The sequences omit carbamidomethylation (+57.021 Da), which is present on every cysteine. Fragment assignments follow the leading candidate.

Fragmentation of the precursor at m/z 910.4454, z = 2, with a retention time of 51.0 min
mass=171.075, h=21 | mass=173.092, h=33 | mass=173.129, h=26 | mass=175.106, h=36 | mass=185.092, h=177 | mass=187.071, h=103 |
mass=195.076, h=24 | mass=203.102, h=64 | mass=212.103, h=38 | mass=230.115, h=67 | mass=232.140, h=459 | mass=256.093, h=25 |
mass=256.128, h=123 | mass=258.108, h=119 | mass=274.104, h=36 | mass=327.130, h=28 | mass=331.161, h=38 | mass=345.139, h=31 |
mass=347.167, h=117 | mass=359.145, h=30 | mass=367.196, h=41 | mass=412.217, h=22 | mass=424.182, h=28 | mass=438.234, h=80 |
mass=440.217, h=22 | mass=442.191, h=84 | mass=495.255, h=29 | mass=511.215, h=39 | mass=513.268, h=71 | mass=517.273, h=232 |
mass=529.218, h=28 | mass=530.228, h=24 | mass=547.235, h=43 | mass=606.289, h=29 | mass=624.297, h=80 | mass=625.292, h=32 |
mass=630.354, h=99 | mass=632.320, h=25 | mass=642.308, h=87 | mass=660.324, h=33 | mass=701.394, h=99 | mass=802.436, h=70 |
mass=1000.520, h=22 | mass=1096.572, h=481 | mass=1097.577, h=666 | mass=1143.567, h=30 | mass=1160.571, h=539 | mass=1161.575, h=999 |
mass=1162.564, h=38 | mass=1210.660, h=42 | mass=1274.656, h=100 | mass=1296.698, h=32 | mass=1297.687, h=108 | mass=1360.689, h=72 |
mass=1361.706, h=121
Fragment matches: [(232.14, "y2"), (347.17, "y3"), (517.27, "y5"), (630.35, "y6"), (701.39, "y7"), (802.44, "y8"), (1160.57, "y11"), (1360.69, "y13"), (203.10, "b2"), (331.16, "b4"), (547.24, "b6"), (660.32, "b7"), (1096.57, "y11-CH4SO"), (185.09, "b2-H2O"), (256.13, "b3-H2O"), (442.19, "b5-H2O"), (642.31, "b7-H2O"), (175.11, "a2"), (632.32, "a7"), (212.10, "internal TAG-H2O"), (230.12, "internal TAG"), (256.09, "internal GES-H2O"), (258.11, "internal AGE"), (274.10, "internal GES"), (345.14, "internal AGES"), (412.22, "internal SLPN")]
Assignment: TTAGESLPNM[Oxidation]TAIGLDGR 0.99
PTMs: oxidation on M10
Formula: C74H126N22O29S
Monoisotopic mass: 1818.8782 Da
Error: -1.1 ppm
Share of listed intensity explained: 52%
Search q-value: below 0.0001
Order taken from the database: A3-G4, P8-M10, G14-L15, G17-R18

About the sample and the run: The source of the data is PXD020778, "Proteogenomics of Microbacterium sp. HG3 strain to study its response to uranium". Taxon: Microbacterium sp. Sample conditions: strain: HG3. Enzyme: trypsin. Spectrometer: Q Exactive HF.